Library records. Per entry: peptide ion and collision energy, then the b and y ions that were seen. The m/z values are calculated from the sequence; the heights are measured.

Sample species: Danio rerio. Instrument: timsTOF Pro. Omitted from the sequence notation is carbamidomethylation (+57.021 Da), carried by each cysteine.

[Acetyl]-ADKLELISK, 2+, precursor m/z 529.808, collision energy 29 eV
- 234.145 : 44.4 = y2
- 347.229 : 58.3 = y3
- 357.177 : 25.9 = b3
- 460.313 : 42.6 = y4
- 470.261 : 58.3 = b4
- 589.356 : 88.9 = y5
- 599.304 : 37.0 = b5
- 702.440 : 100.0 = y6
- 712.388 : 69.4 = b6
- 825.472 : 25.0 = b7
- 830.535 : 24.1 = y7
- 945.562 : 24.1 = y8

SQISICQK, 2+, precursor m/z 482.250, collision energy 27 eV
- 216.098 : 11.2 = b2
- 275.171 : 21.5 = y2
- 329.182 : 28.0 = b3
- 416.214 : 20.1 = b4
- 435.202 : 72.0 = y3
- 548.286 : 22.9 = y4
- 635.318 : 100.0 = y5
- 689.329 : 23.8 = b6
- 748.402 : 30.8 = y6
- 876.461 : 5.1 = y7

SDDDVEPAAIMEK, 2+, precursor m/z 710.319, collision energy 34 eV
- 318.093 : 20.6 = b3
- 407.196 : 44.8 = y3
- 433.120 : 41.1 = b4
- 520.280 : 36.5 = y4
- 532.189 : 8.4 = b5
- 759.407 : 100.0 = y7
- 888.450 : 30.8 = y8
- 1013.442 : 24.3 = b10

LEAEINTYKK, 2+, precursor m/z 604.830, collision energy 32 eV
- 243.134 : 100.0 = b2
- 275.208 : 55.6 = y2
- 314.171 : 55.6 = b3
- 438.271 : 42.2 = y3
- 443.214 : 44.4 = b4
- 539.319 : 75.5 = y4
- 556.298 : 93.3 = b5
- 653.362 : 86.7 = y5
- 766.446 : 64.5 = y6
- 895.488 : 22.2 = y7
- 966.525 : 31.1 = y8
- 1095.568 : 22.2 = y9

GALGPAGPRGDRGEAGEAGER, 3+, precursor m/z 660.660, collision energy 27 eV
- 299.171 : 52.2 = b4
- 361.183 : 49.3 = y3
- 432.220 : 69.6 = y4
- 516.247 : 63.8 = y10 2+
- 524.283 : 34.8 = b7
- 553.297 : 71.0 = b12 2+
- 602.271 : 65.2 = y12 2+
- 621.336 : 52.2 = b8
- 646.329 : 17.4 = b14 2+
- 689.321 : 14.5 = y7
- 777.437 : 26.1 = b9
- 869.914 : 100.0 = y18 2+
- 875.385 : 55.1 = y9
- 903.430 : 75.3 = b20 2+
- 949.485 : 53.6 = b11

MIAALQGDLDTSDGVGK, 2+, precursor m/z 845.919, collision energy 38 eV
- 245.132 : 38.9 = b2
- 303.203 : 19.5 = y3
- 316.169 : 94.7 = b3
- 360.224 : 56.6 = y4
- 387.206 : 100.0 = b4
- 475.251 : 25.7 = y5
- 500.290 : 48.7 = b5
- 562.283 : 18.6 = y6
- 628.349 : 16.8 = b6
- 663.331 : 30.1 = y7
- 685.370 : 8.0 = b7
- 778.358 : 27.4 = y8
- 800.397 : 8.9 = b8
- 891.442 : 39.8 = y9
- 913.481 : 16.8 = b9
- 1006.469 : 19.5 = y10
- 1063.490 : 39.8 = y11
- 1191.549 : 34.5 = y12
- 1304.633 : 10.6 = y13
- 1375.670 : 9.7 = y14